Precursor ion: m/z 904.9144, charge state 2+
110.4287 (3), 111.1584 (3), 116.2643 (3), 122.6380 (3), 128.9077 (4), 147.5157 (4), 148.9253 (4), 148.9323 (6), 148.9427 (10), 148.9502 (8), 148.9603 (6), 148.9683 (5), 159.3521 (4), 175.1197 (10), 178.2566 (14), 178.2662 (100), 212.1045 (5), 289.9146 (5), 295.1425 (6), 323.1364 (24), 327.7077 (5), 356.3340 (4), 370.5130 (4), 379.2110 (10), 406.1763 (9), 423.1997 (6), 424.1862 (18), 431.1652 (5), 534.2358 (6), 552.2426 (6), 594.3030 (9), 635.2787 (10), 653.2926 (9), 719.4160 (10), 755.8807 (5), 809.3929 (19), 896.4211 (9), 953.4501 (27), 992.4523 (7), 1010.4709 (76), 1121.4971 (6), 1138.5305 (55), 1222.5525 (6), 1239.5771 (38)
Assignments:
  175.12 y1
  379.21 y3
  594.30 y5
  809.39 y7
  896.42 y8
  953.45 y9
  1010.47 y10
  1138.53 y11
  1239.58 y12
  992.45 y10-H2O
  1121.50 y11-NH3
  1222.55 y12-NH3
  323.14 b3-H2O
  424.19 b4-H2O
  552.24 b5-H2O
  653.29 b6-H2O
Peptide matches:
#1 [-17.0265]-QTQTQTQGGSSQSQGFR, confident, 99%
Modifications: cyclisation to pyroglutamate on the N-terminus
Chemical formula: C72H113N25O30
Calculated mass: 1807.8085 Da
Mass error: +3.2 ppm
Explained intensity: 56%
Organism: Rhizobium etli
Observed mass: 1807.814 Da
Residues whose order the peaks leave open: Q1-Q5, S11-Q12, S13-Q14, G15-F16

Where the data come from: The sample was prepared from Rhizobium etli CFN 42. Conditions of this sample: strain: CFN42; material: bacteroids from root nodules; setting: symbiosis with Phaseolus vulgaris; time: 18 days post-inoculation. The enzyme used for digestion was trypsin. Acquisition details: instrument LTQ, fragmentation HCD.